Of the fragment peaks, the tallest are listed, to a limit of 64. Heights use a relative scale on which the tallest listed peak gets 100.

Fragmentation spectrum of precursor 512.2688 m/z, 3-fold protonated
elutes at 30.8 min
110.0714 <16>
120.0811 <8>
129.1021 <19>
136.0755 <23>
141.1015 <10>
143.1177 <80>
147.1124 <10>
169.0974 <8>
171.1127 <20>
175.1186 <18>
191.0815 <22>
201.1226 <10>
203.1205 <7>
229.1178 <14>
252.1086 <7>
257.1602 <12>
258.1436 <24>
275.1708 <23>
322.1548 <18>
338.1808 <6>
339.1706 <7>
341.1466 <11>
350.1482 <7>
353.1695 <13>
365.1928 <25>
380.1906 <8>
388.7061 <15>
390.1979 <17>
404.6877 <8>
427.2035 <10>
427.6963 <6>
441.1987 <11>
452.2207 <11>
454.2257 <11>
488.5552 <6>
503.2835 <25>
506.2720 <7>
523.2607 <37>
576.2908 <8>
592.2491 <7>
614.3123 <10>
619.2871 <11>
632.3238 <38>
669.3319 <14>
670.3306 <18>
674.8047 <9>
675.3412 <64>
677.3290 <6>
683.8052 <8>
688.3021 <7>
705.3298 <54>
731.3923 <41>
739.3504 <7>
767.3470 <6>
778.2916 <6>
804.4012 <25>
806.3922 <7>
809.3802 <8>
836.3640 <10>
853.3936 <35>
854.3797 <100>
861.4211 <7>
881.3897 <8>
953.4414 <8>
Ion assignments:
147.1124 → y1 +K
275.1708 → y2 +Q
390.1979 → y3 +D
503.2835 → y4 +L
632.3238 → y5 +E
731.3923 → y6 +V
365.1928 → b3 +INH
576.2908 → b5 +PN
705.3298 → b6 +E
353.1695 → b6(2+)
804.4012 → b7 +V
129.1021 → y1-18
257.1602 → y2-18
258.1436 → y2-17
614.3123 → y5-18
688.3021 → b6-17
341.1466 → int. PNE
110.0714 → imm H
Proposed peptides:
  INHPNEVVELDQK	99%
PTMs: none | Precursor mass error: +3.8 ppm | Intensity explained: 34% | Bond coverage: 9 of 12 | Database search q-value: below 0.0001 | Stretches of unproven order: I1-H3, P4-N5

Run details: Sample source (organism): Maribacter sp. MAR_2009_72. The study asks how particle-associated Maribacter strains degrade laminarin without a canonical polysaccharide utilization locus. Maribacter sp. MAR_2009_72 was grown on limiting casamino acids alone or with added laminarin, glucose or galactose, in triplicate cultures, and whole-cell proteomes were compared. Sample details: strain: MAR_2009_72 (DSM 29384); material: cells; medium: HaHa_100V with 0.3 g/L casamino acids; treatment: galactose; dose: 2 g/L; time: harvest at OD600 0.25. The peptides come from proteins digested with trypsin. Data were collected with HCD fragmentation on Q Exactive HF.